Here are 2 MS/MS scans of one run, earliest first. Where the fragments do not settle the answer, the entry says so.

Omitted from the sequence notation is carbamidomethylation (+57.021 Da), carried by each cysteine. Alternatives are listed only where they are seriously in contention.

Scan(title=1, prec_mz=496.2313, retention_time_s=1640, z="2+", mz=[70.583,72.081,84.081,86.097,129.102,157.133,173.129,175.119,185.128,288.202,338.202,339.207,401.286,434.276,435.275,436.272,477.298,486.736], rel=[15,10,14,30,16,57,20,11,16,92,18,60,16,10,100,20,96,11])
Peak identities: none made
Leading candidate: no reliable match
Measured neutral mass: 990.448 Da

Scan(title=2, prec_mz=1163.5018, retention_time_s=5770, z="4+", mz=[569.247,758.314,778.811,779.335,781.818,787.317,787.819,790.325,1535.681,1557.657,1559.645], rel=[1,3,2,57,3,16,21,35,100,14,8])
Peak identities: none made
Leading candidate: no confident match
Measured neutral mass: 4649.978 Da

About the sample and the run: The specimen is from Homo sapiens. Sample conditions: strain: MiaPaCa-2; material: cell lysate immunoprecipitate; treatment: control (complete DMEM); time: 24 h; extract: anti-GFP immunoprecipitation (GFP-Trap). Cleaved with trypsin. The instrument in this experiment was Q Exactive Plus; ions were fragmented by HCD.